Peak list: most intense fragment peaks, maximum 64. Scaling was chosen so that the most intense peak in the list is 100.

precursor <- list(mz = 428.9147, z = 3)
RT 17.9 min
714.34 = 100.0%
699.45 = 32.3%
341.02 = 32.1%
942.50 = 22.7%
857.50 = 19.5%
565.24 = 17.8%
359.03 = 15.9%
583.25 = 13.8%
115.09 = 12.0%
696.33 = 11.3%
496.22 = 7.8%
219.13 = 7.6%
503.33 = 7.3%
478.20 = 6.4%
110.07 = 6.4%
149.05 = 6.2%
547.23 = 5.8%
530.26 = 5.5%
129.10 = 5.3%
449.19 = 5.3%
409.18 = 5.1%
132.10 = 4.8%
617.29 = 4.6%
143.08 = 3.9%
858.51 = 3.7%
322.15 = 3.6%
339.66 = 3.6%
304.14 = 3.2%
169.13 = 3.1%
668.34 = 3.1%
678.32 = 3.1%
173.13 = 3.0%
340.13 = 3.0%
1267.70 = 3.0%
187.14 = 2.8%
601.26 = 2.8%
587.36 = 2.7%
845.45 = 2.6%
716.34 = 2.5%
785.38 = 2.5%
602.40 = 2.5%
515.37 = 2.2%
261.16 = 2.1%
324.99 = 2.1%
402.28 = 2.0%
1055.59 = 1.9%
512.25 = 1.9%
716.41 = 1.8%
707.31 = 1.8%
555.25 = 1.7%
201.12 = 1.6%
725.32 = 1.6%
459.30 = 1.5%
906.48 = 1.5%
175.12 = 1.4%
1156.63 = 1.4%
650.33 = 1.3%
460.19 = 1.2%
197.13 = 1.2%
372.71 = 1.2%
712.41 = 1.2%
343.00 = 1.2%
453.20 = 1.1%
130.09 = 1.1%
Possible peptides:
  KTIPEEQVRGK - 90%
Modified residues: none
Calculated mass: 1283.7197 Da
Error: +2.0 ppm
Matched intensity: 9%
From protein: FH2 domain-containing protein 1 (FHDC1, Q9C0D6)
Location: 103-113
Taxon: Homo sapiens
Neutral mass: 1283.722 Da
Residues the ladder does not order: V8-K11
Matched peaks:
459.30 y(4)
587.36 y(5)
716.41 y(6)
845.45 y(7)
942.50 y(8)
1055.59 y(9)
1156.63 y(10)
129.10 y(1)-H2O
130.09 y(1)-NH3
Probable co-eluting peptide: AAPSHSSSL (2+), giving y(1) 132.10, b(2) 143.08, y(2) 219.13, y(5) 530.26, y(6) 617.29, y(7) 714.34, b(8) 725.32, y(8) 785.38

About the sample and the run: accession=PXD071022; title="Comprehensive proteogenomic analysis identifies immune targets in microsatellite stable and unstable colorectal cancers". Origin (species): Homo sapiens. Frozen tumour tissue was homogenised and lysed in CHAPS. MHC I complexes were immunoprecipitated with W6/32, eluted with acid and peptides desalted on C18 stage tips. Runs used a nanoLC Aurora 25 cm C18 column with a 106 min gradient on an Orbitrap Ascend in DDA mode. Conditions of this sample: material: primary tumor tissue (colon); clinical group: colorectal adenocarcinoma; extract: HLA class I peptides (W6/32 immunoprecipitation). Undigested sample; no protease applied. Source instrument: Orbitrap Ascend.